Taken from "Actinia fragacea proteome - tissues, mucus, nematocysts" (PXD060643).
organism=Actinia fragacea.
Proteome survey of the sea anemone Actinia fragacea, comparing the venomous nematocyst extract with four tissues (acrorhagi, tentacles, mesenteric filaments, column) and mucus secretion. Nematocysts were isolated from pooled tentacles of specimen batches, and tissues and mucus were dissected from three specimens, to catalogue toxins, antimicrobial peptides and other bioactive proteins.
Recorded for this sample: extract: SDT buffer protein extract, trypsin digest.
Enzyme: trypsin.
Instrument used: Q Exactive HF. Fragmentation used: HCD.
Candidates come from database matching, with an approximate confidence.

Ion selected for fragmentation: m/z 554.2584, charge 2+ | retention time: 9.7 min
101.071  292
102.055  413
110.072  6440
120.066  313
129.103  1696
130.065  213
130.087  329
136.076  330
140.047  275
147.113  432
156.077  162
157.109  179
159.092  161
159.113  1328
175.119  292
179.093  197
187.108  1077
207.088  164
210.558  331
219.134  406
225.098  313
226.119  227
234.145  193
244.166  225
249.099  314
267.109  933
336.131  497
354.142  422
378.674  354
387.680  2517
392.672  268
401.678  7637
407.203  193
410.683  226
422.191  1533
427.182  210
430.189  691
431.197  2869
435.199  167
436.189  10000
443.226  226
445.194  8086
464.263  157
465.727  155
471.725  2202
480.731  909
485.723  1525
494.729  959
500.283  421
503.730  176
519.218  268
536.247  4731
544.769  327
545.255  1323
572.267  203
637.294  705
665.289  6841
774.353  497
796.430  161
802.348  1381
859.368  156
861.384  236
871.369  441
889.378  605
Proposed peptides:
1) RTYDEHSVT - probable, 95%
PTMs: none | Chemical formula: C46H70N14O18 | Calculated monoisotopic mass: 1106.4993 Da | Error: +2.7 ppm | Bond coverage: 5 of 8 | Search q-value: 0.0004 | Precursor neutral mass: 1106.502 Da | Cleavage: one end was not made by the enzyme | Stretches of unproven order: R1-D4
Annotated peaks:
102.06: y1-18
110.07: immonium H
120.07: y1
136.08: immonium Y
159.11: int SV-28
187.11: int SV
207.09: int HS-18
219.13: y2
225.10: int HS
249.10: int EH-18
267.11: int EH
336.13: int EHS-18
354.14: int EHS
392.67: b6-18^2
401.68: b6^2
436.19: b7-18^2
443.23: y4
445.19: b7^2
485.72: b8-18^2
494.73: b8^2
519.22: b4-17
536.25: b4
545.26: precursor-18^2
572.27: y5
637.29: a5
665.29: b5
774.35: a6
802.35: b6
861.38: a7
871.37: b7-18
889.38: b7